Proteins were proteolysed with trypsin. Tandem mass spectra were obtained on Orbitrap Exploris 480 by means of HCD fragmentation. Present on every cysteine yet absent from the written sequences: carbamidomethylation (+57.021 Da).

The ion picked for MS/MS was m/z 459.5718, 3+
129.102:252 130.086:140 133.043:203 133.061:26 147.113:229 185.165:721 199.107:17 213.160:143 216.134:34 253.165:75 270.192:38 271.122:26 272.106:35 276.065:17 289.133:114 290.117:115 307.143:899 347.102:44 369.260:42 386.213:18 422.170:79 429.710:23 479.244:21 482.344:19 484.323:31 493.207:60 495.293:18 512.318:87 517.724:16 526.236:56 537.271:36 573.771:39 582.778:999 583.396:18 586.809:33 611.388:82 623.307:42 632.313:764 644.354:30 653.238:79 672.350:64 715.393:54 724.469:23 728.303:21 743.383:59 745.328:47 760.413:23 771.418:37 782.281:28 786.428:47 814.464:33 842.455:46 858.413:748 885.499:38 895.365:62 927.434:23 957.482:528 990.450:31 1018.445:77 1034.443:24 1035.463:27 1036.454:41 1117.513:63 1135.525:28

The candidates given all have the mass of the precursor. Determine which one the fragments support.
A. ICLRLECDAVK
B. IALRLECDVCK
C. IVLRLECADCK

Answer C: IVLRLECADCK. Series b and y, matched ions: 2 for A, 3 for B and 13 for C.

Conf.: confident
Fragment annotation:
129.102 → y(1)-H2O
130.086 → y(1)-NH3
133.043 → immonium C(cam)
147.113 → y(1)
185.165 → a(2)
213.160 → b(2)
270.192 → internal LR
276.065 → internal DC
289.133 → y(2)-H2O
290.117 → y(2)-NH3
307.143 → y(2)
347.102 → internal CAD
369.260 → internal VLR
422.170 → y(3)
482.344 → b(4)
493.207 → y(4)
512.318 → internal LRLE
517.724 → y(8)-NH3++
526.236 → y(8)++
573.771 → y(9)-H2O++
582.778 → y(9)++
623.307 → y(10)-H2O++
632.313 → y(10)++
653.238 → y(5)
724.469 → b(6)
782.281 → y(6)
895.365 → y(7)
1034.443 → y(8)-NH3